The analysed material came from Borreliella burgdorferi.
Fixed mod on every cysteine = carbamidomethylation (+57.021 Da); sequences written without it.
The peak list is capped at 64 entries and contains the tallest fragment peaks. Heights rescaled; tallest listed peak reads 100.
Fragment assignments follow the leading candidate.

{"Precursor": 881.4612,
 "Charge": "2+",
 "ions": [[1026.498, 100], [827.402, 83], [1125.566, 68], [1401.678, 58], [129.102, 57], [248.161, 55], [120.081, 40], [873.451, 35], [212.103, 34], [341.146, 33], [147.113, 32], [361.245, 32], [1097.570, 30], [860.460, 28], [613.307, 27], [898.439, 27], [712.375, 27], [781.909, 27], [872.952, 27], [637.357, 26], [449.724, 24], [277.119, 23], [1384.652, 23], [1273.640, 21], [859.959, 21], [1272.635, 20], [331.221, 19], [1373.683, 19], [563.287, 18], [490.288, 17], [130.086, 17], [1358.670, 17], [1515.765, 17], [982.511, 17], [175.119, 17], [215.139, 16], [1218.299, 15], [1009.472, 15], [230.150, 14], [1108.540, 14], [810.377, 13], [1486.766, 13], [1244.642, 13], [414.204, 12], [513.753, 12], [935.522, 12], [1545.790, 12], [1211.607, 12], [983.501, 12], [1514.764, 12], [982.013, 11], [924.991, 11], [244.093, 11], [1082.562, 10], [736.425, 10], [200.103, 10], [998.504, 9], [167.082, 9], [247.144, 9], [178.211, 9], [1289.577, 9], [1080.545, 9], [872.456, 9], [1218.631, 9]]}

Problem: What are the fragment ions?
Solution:
147.113  y1 +K
248.161  y2 +T
361.245  y3 +L
490.288  y4 +E
637.357  y5 +F
736.425  y6 +V
935.522  y8 +AQ
613.307  b5
712.375  b6 +V
827.402  b7 +D
414.204  b7²⁺
898.439  b8 +A
449.724  b8²⁺
1026.498  b9 +Q
513.753  b9²⁺
1125.566  b10 +V
563.287  b10²⁺
1272.635  b11 +F
1401.678  b12 +E
1514.764  b13 +L
129.102  y1-H2O
130.086  y1-NH3
230.150  y2-H2O
810.377  b7-NH3
1009.472  b9-NH3
1108.540  b10-NH3
1384.652  b12-NH3
998.504  a9
1097.570  a10
1244.642  a11
1373.683  a12
1486.766  a13
872.456  parent-H2O²⁺
872.952  parent-NH3²⁺
200.103  internal AQ
215.139  internal LT
247.144  internal VF
277.119  internal FE
120.081  imm(F)
873.451  parent-NH3²⁺+i
1273.640  b11+i
1515.765  b13+i

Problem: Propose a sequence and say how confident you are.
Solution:
- (+42.01)-IRGN(+0.98)EVDAQVFELTK (confidence 99%)